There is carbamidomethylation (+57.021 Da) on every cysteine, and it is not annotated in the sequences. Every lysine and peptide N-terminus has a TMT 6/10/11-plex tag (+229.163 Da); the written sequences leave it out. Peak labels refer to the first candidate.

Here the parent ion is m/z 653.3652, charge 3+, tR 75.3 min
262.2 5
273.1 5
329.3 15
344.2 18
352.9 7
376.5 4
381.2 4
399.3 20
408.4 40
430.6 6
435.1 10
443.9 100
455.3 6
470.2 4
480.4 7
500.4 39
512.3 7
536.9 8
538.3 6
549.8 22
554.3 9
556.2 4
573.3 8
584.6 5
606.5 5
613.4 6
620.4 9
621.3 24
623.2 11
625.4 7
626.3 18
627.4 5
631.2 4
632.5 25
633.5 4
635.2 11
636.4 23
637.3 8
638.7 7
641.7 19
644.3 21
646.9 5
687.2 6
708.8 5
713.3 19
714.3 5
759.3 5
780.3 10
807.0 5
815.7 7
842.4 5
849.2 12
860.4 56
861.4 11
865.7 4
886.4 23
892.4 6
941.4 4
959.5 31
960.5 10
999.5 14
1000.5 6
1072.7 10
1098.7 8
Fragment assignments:
- y2, 262.2
- y3, 399.3
- y4, 512.3
- y5, 626.3
- y6, 713.3
- y7, 860.4
- y7++, 430.6
- y8, 959.5
- y8++, 480.4
- y9, 1072.7
- y9++, 536.9
- y11++, 636.4
- b1, 329.3
- b3, 573.3
- b4++, 344.2
- b6, 886.4
- b6++, 443.9
- b7, 999.5
- b7++, 500.4
- b8, 1098.7
- b8++, 549.8
- b9++, 623.2
- b12++, 780.3
- b13++, 849.2
- b14++, 892.4
- y3-H2O, 381.2
- y7-H2O, 842.4
- b5++ or b2-H2O, 408.4
- y6 13C, 714.3
- y7 13C, 861.4
- y8 13C, 960.5
- b7 13C, 1000.5
What it could be:
  VPFNQALVFSNLHSR | 0.99
Chemical formula: C87[13C]4H141N24[15N]O23
Theoretical neutral mass: 1957.0737 Da
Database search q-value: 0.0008
Measured neutral mass: 1957.074 Da
Order taken from the database: P2-F3, Q5-A6

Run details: Organisms in this study: Homo sapiens and Mus musculus. Conditions of this sample: material: sorted blood reticulocytes; method: TMT multiplexed, SPS-MS3 with FAIMS; fraction: BPRP fraction 09. The protease here was trypsin. MS2 fragmentation method: CID. Fragment tolerance: 0.5 m/z.